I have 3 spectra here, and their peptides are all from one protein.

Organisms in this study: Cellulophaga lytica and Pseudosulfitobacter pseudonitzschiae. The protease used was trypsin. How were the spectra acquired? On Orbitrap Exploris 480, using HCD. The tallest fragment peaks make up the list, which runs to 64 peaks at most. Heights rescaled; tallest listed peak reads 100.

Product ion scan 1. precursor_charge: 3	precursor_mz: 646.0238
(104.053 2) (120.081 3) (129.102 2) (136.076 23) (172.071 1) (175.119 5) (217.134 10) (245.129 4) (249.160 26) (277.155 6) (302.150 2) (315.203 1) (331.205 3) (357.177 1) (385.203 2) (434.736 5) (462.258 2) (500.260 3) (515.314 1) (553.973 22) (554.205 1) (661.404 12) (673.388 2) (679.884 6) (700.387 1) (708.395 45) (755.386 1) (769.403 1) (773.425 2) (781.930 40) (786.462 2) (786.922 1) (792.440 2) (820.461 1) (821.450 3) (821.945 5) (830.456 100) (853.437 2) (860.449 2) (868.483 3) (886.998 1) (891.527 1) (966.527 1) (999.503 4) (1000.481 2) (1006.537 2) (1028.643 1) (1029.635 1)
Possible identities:
* YLPFGPVRDVMPYLIR (firm)
Annotated peaks:
(104.053 2)(immonium M) (120.081 3)(immonium F) (129.102 2)(?) (136.076 23)(immonium Y) (172.071 1)(?) (175.119 5)(y1+) (217.134 10)(int(PF-CO)) (245.129 4)(int(PF)) (249.160 26)(a2+) (277.155 6)(b2+) (302.150 2)(int(PFG)) (315.203 1)(?) (331.205 3)(y5++) (357.177 1)(?) (385.203 2)(?) (434.736 5)(?) (462.258 2)(?) (500.260 3)(?) (515.314 1)(?) (553.973 22)(y14+++) (554.205 1)(?) (661.404 12)(y5+) (673.388 2)(?) (679.884 6)(y11++) (700.387 1)(?) (708.395 45)(y12++) (755.386 1)(?) (769.403 1)(?) (773.425 2)(?) (781.930 40)(y13++) (786.462 2)(?) (786.922 1)(?) (792.440 2)(y6+) (820.461 1)(?) (821.450 3)(y14-H2O++) (821.945 5)(y14-NH3++) (830.456 100)(y14++) (853.437 2)(?) (860.449 2)(?) (868.483 3)(?) (886.998 1)(y15++) (891.527 1)(?) (966.527 1)(?) (999.503 4)(?) (1000.481 2)(?) (1006.537 2)(y8+) (1028.643 1)(?) (1029.635 1)(?)

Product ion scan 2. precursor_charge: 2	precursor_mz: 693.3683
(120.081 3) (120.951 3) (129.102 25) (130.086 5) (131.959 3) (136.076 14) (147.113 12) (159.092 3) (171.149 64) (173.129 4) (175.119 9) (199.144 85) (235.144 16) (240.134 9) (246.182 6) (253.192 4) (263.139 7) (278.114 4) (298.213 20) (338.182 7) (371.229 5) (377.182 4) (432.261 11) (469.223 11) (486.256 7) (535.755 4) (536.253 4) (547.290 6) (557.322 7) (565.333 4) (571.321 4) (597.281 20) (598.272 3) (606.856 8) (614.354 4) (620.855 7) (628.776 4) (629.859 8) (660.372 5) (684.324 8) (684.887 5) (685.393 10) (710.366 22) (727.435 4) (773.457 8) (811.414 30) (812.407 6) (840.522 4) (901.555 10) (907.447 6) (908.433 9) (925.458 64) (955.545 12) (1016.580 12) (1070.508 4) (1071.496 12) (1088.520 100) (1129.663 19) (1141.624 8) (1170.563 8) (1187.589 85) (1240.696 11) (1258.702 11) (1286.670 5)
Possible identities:
* VVVYNTLQMYR (firm)
Annotated peaks:
(120.081 3)(?) (120.951 3)(?) (129.102 25)(?) (130.086 5)(?) (131.959 3)(?) (136.076 14)(immonium Y) (147.113 12)(?) (159.092 3)(?) (171.149 64)(a2+) (173.129 4)(?) (175.119 9)(y1+) (199.144 85)(b2+) (235.144 16)(int(VY-CO)) (240.134 9)(?) (246.182 6)(?) (253.192 4)(?) (263.139 7)(int(VY)) (278.114 4)(int(YN)) (298.213 20)(b3+) (338.182 7)(y2+) (371.229 5)(?) (377.182 4)(int(VYN)) (432.261 11)(?) (469.223 11)(y3+) (486.256 7)(?) (535.755 4)(y8-H2O++) (536.253 4)(y8-NH3++) (547.290 6)(?) (557.322 7)(?) (565.333 4)(?) (571.321 4)(?) (597.281 20)(y4+) (598.272 3)(?) (606.856 8)(?) (614.354 4)(?) (620.855 7)(?) (628.776 4)(?) (629.859 8)(?) (660.372 5)(?) (684.324 8)(?) (684.887 5)(?) (685.393 10)(?) (710.366 22)(y5+) (727.435 4)(?) (773.457 8)(?) (811.414 30)(y6+) (812.407 6)(?) (840.522 4)(?) (901.555 10)(?) (907.447 6)(y7-H2O+) (908.433 9)(y7-NH3+) (925.458 64)(y7+) (955.545 12)(?) (1016.580 12)(?) (1070.508 4)(y8-H2O+) (1071.496 12)(y8-NH3+) (1088.520 100)(y8+) (1129.663 19)(?) (1141.624 8)(?) (1170.563 8)(y9-NH3+) (1187.589 85)(y9+) (1240.696 11)(?) (1258.702 11)(?) (1286.670 5)(?)
Probably co-isolated: KEIDKLIDWVK (2+), giving y1+ at 147.113 | y2+ at 246.182 | b3+ at 371.229 | y3+ at 432.261 | b4+ at 486.256 | y4+ at 547.290 | b5+ at 614.354 | y5+ at 660.372 | b6+ at 727.435 | y6+ at 773.457 | b7+ at 840.522 | y7+ at 901.555 | b8+ at 955.545 | y8+ at 1016.580 | y9+ at 1129.663 | b9+ at 1141.624 | b10+ at 1240.696 | y10+ at 1258.702

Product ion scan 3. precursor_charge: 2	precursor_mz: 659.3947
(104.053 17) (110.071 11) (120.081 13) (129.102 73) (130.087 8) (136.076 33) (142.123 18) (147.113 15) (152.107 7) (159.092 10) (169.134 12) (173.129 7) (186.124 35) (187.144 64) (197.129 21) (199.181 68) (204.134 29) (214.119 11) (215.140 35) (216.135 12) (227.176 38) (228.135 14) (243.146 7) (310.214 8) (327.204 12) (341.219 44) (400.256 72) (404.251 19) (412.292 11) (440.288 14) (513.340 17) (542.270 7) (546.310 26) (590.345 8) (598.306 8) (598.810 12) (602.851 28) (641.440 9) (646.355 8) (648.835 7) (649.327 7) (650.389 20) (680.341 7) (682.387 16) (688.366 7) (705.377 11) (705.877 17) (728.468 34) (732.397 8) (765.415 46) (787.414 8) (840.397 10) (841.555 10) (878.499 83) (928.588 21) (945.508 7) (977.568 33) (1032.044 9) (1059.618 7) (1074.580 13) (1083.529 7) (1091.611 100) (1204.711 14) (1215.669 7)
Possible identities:
* ILNVLDFVKEK (firm)
Annotated peaks:
(104.053 17)(?) (110.071 11)(?) (120.081 13)(immonium F) (129.102 73)(y1-H2O+) (130.087 8)(y1-NH3+) (136.076 33)(?) (142.123 18)(?) (147.113 15)(y1+) (152.107 7)(?) (159.092 10)(?) (169.134 12)(?) (173.129 7)(?) (186.124 35)(int(NV-CO)) (187.144 64)(?) (197.129 21)(?) (199.181 68)(a2+) (204.134 29)(?) (214.119 11)(int(NV)) (215.140 35)(?) (216.135 12)(?) (227.176 38)(b2+) (228.135 14)(int(LN)) (243.146 7)(?) (310.214 8)(?) (327.204 12)(int(LNV)) (341.219 44)(b3+) (400.256 72)(?) (404.251 19)(y3+) (412.292 11)(a4+) (440.288 14)(b4+) (513.340 17)(?) (542.270 7)(?) (546.310 26)(y9++) (590.345 8)(?) (598.306 8)(?) (598.810 12)(?) (602.851 28)(y10++) (641.440 9)(?) (646.355 8)(?) (648.835 7)(?) (649.327 7)(?) (650.389 20)(y5+) (680.341 7)(?) (682.387 16)(?) (688.366 7)(?) (705.377 11)(?) (705.877 17)(?) (728.468 34)(?) (732.397 8)(?) (765.415 46)(y6+) (787.414 8)(?) (840.397 10)(?) (841.555 10)(?) (878.499 83)(y7+) (928.588 21)(?) (945.508 7)(?) (977.568 33)(y8+) (1032.044 9)(?) (1059.618 7)(?) (1074.580 13)(y9-NH3+) (1083.529 7)(?) (1091.611 100)(y9+) (1204.711 14)(?) (1215.669 7)(?)

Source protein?
Proline dehydrogenase (Celly_2975, F0RCR0, Cellulophaga lytica).

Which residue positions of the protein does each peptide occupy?
ILNVLDFVKEK (110-120), VVVYNTLQMYR (206-216), YLPFGPVRDVMPYLIR (345-360).

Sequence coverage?
The peptides include 38 of the 388 residues of the protein (10%).